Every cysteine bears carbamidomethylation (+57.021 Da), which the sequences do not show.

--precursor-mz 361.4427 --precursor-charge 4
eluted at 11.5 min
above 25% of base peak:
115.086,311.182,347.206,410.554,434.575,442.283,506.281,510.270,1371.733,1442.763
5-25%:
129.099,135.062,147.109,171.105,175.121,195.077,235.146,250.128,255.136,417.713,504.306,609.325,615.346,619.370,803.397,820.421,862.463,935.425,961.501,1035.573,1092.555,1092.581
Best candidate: AAAHGSKPNVYATR
How sure: confident
Not ruled out: none found
Modified residues: none
Chemical formula: C62H99N21O19
Calculated mass: 1441.7426 Da
Precursor error: -0.6 ppm
Intensity explained: 60%
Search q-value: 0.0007
Order not fixed by the main ion series: S6-K7, P8-N9, A12-T13
Peaks accounted for:
y(3): 347.206
y(4): 510.270
y(13): 1371.733
prec: 1442.763
y(11)+++: 410.554
a(2): 115.086
y(1): 175.121
b(9)++: 417.713
y(5): 609.325
y(11)++: 615.346
y(7)-NH3: 803.397
y(10): 1092.581
y(7): 820.421
y(9): 1035.573

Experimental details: Digested with trypsin.